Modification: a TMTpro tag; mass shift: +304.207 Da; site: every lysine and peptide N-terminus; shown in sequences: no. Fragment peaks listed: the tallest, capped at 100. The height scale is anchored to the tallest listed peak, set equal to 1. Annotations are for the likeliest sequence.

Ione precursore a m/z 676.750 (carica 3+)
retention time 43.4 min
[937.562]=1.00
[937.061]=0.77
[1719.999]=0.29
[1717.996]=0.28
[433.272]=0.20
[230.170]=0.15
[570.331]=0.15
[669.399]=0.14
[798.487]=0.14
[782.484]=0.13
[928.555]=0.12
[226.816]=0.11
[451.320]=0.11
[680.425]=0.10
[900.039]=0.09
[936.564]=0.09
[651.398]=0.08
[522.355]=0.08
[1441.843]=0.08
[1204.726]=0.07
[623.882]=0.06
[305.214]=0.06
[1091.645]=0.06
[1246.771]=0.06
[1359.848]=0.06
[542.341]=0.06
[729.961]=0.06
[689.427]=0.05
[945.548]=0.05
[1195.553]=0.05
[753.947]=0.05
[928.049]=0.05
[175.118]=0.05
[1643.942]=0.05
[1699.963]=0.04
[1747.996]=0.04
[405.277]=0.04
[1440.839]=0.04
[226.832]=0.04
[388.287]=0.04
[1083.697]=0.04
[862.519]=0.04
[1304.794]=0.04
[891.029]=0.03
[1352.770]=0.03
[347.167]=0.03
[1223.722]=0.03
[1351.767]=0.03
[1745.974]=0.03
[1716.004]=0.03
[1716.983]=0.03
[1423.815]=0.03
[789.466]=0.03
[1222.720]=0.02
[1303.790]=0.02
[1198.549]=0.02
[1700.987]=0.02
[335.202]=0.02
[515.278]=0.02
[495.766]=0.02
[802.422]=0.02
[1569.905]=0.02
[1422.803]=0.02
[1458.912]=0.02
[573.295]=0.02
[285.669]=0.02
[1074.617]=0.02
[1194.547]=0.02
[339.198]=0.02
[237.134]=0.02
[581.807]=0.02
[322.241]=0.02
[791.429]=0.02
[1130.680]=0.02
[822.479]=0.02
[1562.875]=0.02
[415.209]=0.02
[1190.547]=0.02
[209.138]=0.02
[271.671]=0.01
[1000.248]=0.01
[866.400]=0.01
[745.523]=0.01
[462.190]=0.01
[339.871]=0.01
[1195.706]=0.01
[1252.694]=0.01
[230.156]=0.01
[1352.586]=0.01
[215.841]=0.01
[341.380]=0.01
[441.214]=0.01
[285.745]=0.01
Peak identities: 451.320 is y1 +K; 522.355 is y2 +A; 651.398 is y3 +E; 1083.697 is y4 +K; 1246.771 is y5 +Y; 623.882 is y5^2; 1359.848 is y6 +I; 680.425 is y6^2; 1458.912 is y7 +V; 729.961 is y7^2; 798.487 is y8^2 +H; 433.272 is b1 +Q; 570.331 is b2 +H; 285.669 is b2^2; 669.399 is b3 +V; 335.202 is b3^2; 782.484 is b4 +I; 945.548 is b5 +Y; 689.427 is b6^2 +K; 753.947 is b7^2 +E; 789.466 is b8^2 +A; 405.277 is a1; 542.341 is a2; 305.214 is intact tag
Call: QHVIYKEAK
Confidence in the match: confident, 99%
Close rivals: none close
Mods: only the fixed ones; Matched intensity: 29%; Bonds covered: 8 of 8; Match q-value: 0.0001; Measured neutral mass: 2027.228 Da

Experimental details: The proteins were cleaved with trypsin. The data come from Orbitrap Fusion Lumos.